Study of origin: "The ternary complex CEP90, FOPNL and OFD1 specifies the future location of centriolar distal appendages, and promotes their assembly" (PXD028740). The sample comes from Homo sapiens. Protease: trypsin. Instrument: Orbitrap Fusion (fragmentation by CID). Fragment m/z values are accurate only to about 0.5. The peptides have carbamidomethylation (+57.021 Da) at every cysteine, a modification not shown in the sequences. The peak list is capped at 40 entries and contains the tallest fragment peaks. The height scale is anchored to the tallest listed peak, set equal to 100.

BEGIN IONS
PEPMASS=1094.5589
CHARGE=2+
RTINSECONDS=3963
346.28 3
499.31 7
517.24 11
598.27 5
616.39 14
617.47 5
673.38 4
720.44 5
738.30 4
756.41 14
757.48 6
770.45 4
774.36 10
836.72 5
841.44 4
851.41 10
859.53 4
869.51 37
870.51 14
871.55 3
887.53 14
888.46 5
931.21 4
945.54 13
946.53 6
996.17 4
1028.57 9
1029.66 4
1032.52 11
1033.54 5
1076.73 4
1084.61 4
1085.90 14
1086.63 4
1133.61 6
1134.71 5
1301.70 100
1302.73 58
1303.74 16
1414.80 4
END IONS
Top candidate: SGVDSAVGTLPATSPQSTSVQAK (99%)
Mods: none | Calculated monoisotopic mass: 2187.1019 Da | Mass error: +0.6 ppm | Protein: Treacle protein (TCOF1, Q13428) | Species: Homo sapiens | Neutral mass: 2187.103 Da | Peptide ends: one end was not made by the enzyme | Order not fixed by the main ion series: S1-A6, V7-G8, P11-A12, P15-Q16, S17-V20, Q21-K23
Assignments:
346.28	y3
499.31	b6-H2O
517.24	b6
598.27	b7-H2O
616.39	b7 or y6-NH3
673.38	b8
720.44	y7
756.41	b9-H2O
757.48	b9-H2O isotope
774.36	b9
836.72	y17++
859.53	a10
869.51	b10-H2O
870.51	b10-H2O isotope
887.53	b10
888.46	b10 isotope
945.54	y9
946.53	y9 isotope
1032.52	y10
1033.54	y10 isotope
1085.90	precursor-H2O++
1133.61	y11
1134.71	y11 isotope
1301.70	y13
1302.73	y13 isotope
1414.80	y14